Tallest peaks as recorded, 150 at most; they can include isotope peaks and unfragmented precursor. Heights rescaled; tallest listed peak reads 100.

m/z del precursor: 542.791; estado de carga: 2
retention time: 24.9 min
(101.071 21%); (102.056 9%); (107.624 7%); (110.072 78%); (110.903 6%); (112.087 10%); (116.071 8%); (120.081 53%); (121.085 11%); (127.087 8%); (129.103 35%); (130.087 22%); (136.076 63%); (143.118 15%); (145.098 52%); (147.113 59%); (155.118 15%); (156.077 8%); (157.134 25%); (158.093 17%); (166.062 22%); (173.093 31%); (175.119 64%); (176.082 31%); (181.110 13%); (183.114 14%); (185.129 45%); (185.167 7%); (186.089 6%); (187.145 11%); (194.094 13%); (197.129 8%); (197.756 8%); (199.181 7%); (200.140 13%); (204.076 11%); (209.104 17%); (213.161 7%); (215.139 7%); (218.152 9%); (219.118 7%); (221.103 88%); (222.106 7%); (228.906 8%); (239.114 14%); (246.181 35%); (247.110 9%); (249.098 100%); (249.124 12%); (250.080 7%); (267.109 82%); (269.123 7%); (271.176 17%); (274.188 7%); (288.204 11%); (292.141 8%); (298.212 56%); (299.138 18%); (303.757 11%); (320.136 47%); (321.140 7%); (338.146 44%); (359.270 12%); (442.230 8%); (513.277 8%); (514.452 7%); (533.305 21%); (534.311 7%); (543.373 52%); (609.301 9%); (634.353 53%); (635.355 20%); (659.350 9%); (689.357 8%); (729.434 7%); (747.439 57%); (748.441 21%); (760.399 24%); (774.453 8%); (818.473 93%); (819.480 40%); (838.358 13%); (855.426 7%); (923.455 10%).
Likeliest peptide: EHALTSGTIR, near certain, 99%
Share of listed intensity explained: 41% | Backbone bonds with an ion: 6 of 9 | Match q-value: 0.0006 | Species: Drosophila melanogaster | Observed mass: 1083.567 Da | Residues whose order the peaks leave open: E1-H2, S6-T8
Peaks accounted for:
102.056	a(1)
110.072	imm. H
112.087	imm. R-NH3
158.093	y(1)-NH3
175.119	y(1)
239.114	a(2)
249.098	b(2)-H2O
267.109	b(2)
271.176	y(2)-NH3
288.204	y(2)
320.136	b(3)-H2O
321.140	b(3)-H2O M+1
338.146	b(3)
533.305	y(5)
534.311	y(5) M+1
634.353	y(6)
635.355	y(6) M+1
747.439	y(7)
748.441	y(7) M+1
818.473	y(8)
819.480	y(8) M+1

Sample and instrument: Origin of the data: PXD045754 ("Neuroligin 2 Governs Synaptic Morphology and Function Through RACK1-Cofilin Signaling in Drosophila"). Sample species: Drosophila melanogaster. Recorded for this sample: extract: affinity pull-down. The protease here was trypsin. Acquisition details: instrument Q Exactive, fragmentation HCD.